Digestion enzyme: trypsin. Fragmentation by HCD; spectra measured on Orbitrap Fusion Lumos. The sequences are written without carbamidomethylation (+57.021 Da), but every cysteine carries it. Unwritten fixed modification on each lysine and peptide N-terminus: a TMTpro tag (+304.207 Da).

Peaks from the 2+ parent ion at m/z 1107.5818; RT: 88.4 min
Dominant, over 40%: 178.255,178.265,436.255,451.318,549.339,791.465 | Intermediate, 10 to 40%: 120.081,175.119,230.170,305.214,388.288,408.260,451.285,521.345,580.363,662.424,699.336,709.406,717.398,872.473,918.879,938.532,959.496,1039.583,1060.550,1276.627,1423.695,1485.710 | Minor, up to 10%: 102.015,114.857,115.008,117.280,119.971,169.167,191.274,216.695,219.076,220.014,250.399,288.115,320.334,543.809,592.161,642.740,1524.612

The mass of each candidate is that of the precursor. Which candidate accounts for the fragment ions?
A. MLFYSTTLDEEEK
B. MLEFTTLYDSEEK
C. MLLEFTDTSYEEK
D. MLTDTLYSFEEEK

Choice C (MLLEFTDTSYEEK).

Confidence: 99%
Matched peaks:
y1 451.318
y2 580.363
y3 709.406
y4 872.473
y5 959.496
y6 1060.550
y8 1276.627
y9 1423.695
b1 436.255
b2 549.339
b3 662.424
b4 791.465
b5 938.532
b6 1039.583
a1 408.260
a2 521.345
immonium F 120.081
intact tag 305.214